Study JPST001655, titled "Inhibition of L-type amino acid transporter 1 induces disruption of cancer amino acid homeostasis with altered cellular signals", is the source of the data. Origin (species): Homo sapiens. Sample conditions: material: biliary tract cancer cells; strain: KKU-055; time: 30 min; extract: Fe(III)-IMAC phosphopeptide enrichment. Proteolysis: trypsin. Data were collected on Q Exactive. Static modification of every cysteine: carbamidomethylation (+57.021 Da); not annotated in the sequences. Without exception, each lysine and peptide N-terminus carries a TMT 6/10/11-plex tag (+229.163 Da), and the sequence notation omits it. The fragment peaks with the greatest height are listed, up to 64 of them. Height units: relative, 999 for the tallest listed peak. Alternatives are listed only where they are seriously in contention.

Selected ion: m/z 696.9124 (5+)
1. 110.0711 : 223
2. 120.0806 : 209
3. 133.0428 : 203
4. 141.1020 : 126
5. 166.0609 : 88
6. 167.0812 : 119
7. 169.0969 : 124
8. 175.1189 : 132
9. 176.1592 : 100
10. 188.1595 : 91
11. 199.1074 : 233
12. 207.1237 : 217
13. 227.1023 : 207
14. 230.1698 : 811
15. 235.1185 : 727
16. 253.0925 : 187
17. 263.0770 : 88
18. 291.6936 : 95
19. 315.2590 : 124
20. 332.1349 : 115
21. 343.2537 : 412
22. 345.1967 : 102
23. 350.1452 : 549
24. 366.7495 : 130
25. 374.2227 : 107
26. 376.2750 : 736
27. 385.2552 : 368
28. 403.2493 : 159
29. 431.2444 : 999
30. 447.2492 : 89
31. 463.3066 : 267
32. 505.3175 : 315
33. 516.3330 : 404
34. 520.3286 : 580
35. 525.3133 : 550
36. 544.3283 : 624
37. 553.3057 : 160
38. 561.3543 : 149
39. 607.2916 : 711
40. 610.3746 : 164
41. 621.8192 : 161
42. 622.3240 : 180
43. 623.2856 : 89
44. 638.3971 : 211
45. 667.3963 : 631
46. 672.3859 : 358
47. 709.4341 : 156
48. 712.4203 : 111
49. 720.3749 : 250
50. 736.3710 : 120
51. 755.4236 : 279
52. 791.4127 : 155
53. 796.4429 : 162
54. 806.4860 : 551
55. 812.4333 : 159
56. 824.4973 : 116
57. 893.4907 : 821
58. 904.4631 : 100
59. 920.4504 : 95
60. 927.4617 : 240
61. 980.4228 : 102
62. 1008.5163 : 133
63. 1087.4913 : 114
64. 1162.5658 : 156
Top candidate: SGGLQT(ph)PECLS(ph)REGS(ph)PIPHDPEFGSK
Estimated probability: 95%
Close rivals: none
Theoretical neutral mass: 3479.5277 Da; Error: -0.6 ppm; Explained intensity: 50%; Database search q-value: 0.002; Protein's organism: Homo sapiens; Stretches of unproven order: S1-G2, T6-I17, P18-H19
Peak labels:
1. 110.0711 : 223 immonium H
2. 120.0806 : 209 immonium F
3. 133.0428 : 203 immonium C(cam)
4. 141.1020 : 126 ?
5. 166.0609 : 88 ?
6. 167.0812 : 119 ?
7. 169.0969 : 124 ?
8. 175.1189 : 132 ?
9. 176.1592 : 100 ?
10. 188.1595 : 91 ?
11. 199.1074 : 233 ?
12. 207.1237 : 217 ?
13. 227.1023 : 207 ?
14. 230.1698 : 811 tag ion
15. 235.1185 : 727 ?
16. 253.0925 : 187 ?
17. 263.0770 : 88 ?
18. 291.6936 : 95 ?
19. 315.2590 : 124 ?
20. 332.1349 : 115 ?
21. 343.2537 : 412 ?
22. 345.1967 : 102 ?
23. 350.1452 : 549 int. PHD
24. 366.7495 : 130 ?
25. 374.2227 : 107 b2
26. 376.2750 : 736 y1
27. 385.2552 : 368 ?
28. 403.2493 : 159 a3
29. 431.2444 : 999 b3
30. 447.2492 : 89 y6²⁺
31. 463.3066 : 267 y2
32. 505.3175 : 315 ?
33. 516.3330 : 404 a4
34. 520.3286 : 580 y3
35. 525.3133 : 550 ?
36. 544.3283 : 624 b4
37. 553.3057 : 160 ?
38. 561.3543 : 149 ?
39. 607.2916 : 711 ?
40. 610.3746 : 164 ?
41. 621.8192 : 161 y9²⁺
42. 622.3240 : 180 y9²⁺+i
43. 623.2856 : 89 ?
44. 638.3971 : 211 ?
45. 667.3963 : 631 y4
46. 672.3859 : 358 b5
47. 709.4341 : 156 ?
48. 712.4203 : 111 ?
49. 720.3749 : 250 ?
50. 736.3710 : 120 ?
51. 755.4236 : 279 b6-H3PO4
52. 791.4127 : 155 ?
53. 796.4429 : 162 y5
54. 806.4860 : 551 ?
55. 812.4333 : 159 ?
56. 824.4973 : 116 ?
57. 893.4907 : 821 y6
58. 904.4631 : 100 ?
59. 920.4504 : 95 ?
60. 927.4617 : 240 ?
61. 980.4228 : 102 ?
62. 1008.5163 : 133 y7
63. 1087.4913 : 114 ?
64. 1162.5658 : 156 ?